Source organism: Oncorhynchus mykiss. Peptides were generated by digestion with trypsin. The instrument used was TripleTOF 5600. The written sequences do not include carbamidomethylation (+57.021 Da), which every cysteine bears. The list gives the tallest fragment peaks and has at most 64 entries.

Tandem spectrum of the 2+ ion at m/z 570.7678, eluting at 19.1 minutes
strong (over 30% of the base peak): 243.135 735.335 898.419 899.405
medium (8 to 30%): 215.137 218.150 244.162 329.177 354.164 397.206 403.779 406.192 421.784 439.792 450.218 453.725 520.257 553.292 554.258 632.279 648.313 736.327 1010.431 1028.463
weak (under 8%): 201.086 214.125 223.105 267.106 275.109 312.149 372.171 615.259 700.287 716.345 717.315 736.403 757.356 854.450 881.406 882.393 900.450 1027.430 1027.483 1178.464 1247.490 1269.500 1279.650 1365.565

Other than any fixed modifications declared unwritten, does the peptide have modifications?
None.

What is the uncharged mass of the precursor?
Result 1139.521 Da; calc: (m/z − 1.00728) × 2.

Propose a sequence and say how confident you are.
LEYSQNSGSR (prob. 99%)

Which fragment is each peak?
520.257 y5, 648.313 y6, 898.419 y8, 1027.430 y9, 243.135 b2, 406.192 b3, 735.335 b6, 1010.431 y9-NH3, 717.315 b6-H2O, 215.137 a2

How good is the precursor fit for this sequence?
Calc. m/z 570.7676, error +0.3 ppm.

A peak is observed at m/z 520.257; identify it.
At m/z 520.257 the ion is y5, which denotes the last 5 residues (NSGSR), charge 1+.

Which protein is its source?
Nucleolin (GSONMT00018656001, A0A060XSE1), residues 480 to 489; number of other genes with the same peptide: 1.